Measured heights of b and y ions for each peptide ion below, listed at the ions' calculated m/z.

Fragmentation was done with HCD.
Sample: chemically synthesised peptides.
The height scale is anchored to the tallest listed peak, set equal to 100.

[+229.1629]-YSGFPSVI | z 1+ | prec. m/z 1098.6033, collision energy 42
(132.102,2.0) = y1 | (231.170,5.0) = y2 | (393.234,72.0) = b1 | (415.255,4.0) = y4 | (480.266,81.0) = b2 | (537.287,100.0) = b3
(684.355,29.0) = b4 | (781.408,2.0) = b5 | (868.440,4.0) = b6

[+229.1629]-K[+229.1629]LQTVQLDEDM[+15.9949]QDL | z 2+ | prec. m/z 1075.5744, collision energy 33
(132.102,7.0) = y1 | (247.129,2.0) = y2 | (375.187,12.0) = y3 | (522.223,8.0) = y4 | (587.428,37.0) = b1 | (635.418,26.0) = b7²⁺
(637.250,3.0) = y5 | (692.932,100.0) = b8²⁺ | (700.512,19.0) = b2 | (757.453,25.0) = b9²⁺ | (766.292,2.0) = y6 | (814.967,96.0) = b10²⁺
(828.571,24.0) = b3 | (881.319,1.0) = y7 | (888.484,13.0) = b11²⁺ | (929.618,25.0) = b4 | (952.514,7.0) = b12²⁺ | (994.403,1.0) = y8
(1010.027,15.0) = b13²⁺ | (1028.687,33.0) = b5 | (1122.462,1.0) = y9 | (1156.745,31.0) = b6 | (1269.829,14.0) = b7 | (1384.856,15.0) = b8
(1513.899,5.0) = b9 | (1628.926,7.0) = b10

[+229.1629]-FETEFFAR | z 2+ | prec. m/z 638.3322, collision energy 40
(175.119,100.0) = y1 | (246.156,6.0) = y2 | (377.239,8.0) = b1 | (393.224,3.0) = y3 | (506.281,11.0) = b2 | (540.293,10.0) = y4
(607.329,7.0) = b3 | (669.336,1.0) = y5 | (736.371,21.0) = b4 | (770.383,4.0) = y6 | (883.440,7.0) = b5 | (899.426,2.0) = y7

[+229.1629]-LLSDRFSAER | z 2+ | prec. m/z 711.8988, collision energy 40
(175.119,100.0) = y1 | (304.162,5.0) = y2 | (343.254,51.0) = b1 | (375.199,5.0) = y3 | (383.204,11.0) = y6²⁺ | (407.753,8.0) = b5²⁺
(456.338,25.0) = b2 | (462.231,8.0) = y4 | (524.803,2.0) = b7²⁺ | (543.370,9.0) = b3 | (560.322,3.0) = b8²⁺ | (609.299,30.0) = y5
(624.843,15.0) = b9²⁺ | (658.397,49.0) = b4 | (765.400,14.0) = y6 | (814.498,4.0) = b5 | (1248.679,27.0) = b9

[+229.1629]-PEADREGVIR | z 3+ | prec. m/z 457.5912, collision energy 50
(175.119,100.0) = y1 | (288.203,16.0) = y2 | (327.223,1.0) = b1 | (365.222,10.0) = y6²⁺ | (387.271,4.0) = y3 | (399.719,7.0) = b5²⁺
(444.293,31.0) = y4 | (456.266,41.0) = b2 | (458.254,4.0) = y8²⁺ | (464.240,3.0) = b6²⁺ | (492.751,11.0) = b7²⁺ | (527.303,12.0) = b3
(573.336,18.0) = y5 | (642.330,14.0) = b4 | (984.495,3.0) = b7

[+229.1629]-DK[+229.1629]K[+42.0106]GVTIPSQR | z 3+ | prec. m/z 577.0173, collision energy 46
(175.119,100.0) = y1 | (244.135,4.0) = y4²⁺ | (303.178,13.0) = y2 | (345.197,57.0) = b1 | (351.731,8.0) = b2²⁺ | (390.210,8.0) = y3
(436.784,32.0) = b3²⁺ | (465.295,83.0) = b4²⁺ | (487.262,82.0) = y4 | (514.829,58.0) = b5²⁺ | (565.353,57.0) = b6²⁺ | (600.346,12.0) = y5
(621.895,5.0) = b7²⁺ | (692.927,7.0) = y10²⁺ | (701.394,17.0) = y6 | (800.462,7.0) = y7 | (857.484,17.0) = y8 | (929.582,8.0) = b4
(1027.589,8.0) = y9 | (1129.698,2.0) = b6

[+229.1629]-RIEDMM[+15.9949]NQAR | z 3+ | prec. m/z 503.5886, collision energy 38
(175.119,37.0) = y1 | (193.639,7.0) = b1²⁺ | (246.156,6.0) = y2 | (250.181,2.0) = b2²⁺ | (314.703,19.0) = b3²⁺ | (318.150,2.0) = y5²⁺
(372.216,100.0) = b4²⁺ | (374.215,9.0) = y3 | (437.736,13.0) = b5²⁺ | (488.258,29.0) = y4 | (511.254,3.0) = b6²⁺ | (568.276,3.0) = b7²⁺
(628.398,2.0) = b3 | (632.305,4.0) = b8²⁺ | (635.293,5.0) = y5 | (667.823,2.0) = b9²⁺ | (743.425,3.0) = b4 | (766.333,3.0) = y6

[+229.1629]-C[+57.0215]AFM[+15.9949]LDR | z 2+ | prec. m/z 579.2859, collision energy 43
(175.119,100.0) = y1 | (290.146,5.0) = y2 | (390.201,35.0) = b1 | (403.230,7.0) = y3 | (461.238,41.0) = b2 | (608.306,33.0) = b3
(755.342,2.0) = b4

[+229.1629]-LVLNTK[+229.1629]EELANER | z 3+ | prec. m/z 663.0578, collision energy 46
(175.119,76.0) = y1 | (304.162,11.0) = y2 | (343.254,100.0) = b1 | (418.204,8.0) = y3 | (442.323,70.0) = b2 | (489.242,15.0) = y4
(555.407,29.0) = b3 | (564.381,10.0) = b6²⁺ | (602.326,31.0) = y5 | (609.338,2.0) = y8²⁺ | (628.903,19.0) = b7²⁺ | (659.862,2.0) = y9²⁺
(669.450,22.0) = b4 | (693.424,22.0) = b8²⁺ | (716.883,3.0) = y10²⁺ | (731.368,21.0) = y6 | (749.966,3.0) = b9²⁺ | (770.497,9.0) = b5
(773.425,5.0) = y11²⁺ | (822.960,2.0) = y12²⁺ | (860.411,12.0) = y7 | (1217.669,2.0) = y8 | (1318.716,3.0) = y9 | (1432.759,3.0) = y10
(1545.843,2.0) = y11

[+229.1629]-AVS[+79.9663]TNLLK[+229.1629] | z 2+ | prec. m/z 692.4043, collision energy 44
(301.207,100.0) = b1 | (376.276,78.0) = y1 | (400.276,32.0) = b2 | (489.360,34.0) = y2 | (602.444,13.0) = y3 | (716.487,6.0) = y4
(817.534,6.0) = y5

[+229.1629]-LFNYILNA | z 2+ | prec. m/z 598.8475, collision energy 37
(204.098,16.0) = y2 | (317.182,3.0) = y3 | (343.254,12.0) = b1 | (490.323,11.0) = b2 | (604.366,84.0) = b3 | (767.429,100.0) = b4
(880.513,33.0) = b5 | (993.597,5.0) = b6

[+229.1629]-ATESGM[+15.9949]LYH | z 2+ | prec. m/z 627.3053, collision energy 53
(156.077,100.0) = y1 | (301.207,24.0) = b1 | (319.140,5.0) = y2 | (402.255,22.0) = b2 | (531.298,35.0) = b3 | (618.330,35.0) = b4
(675.351,66.0) = b5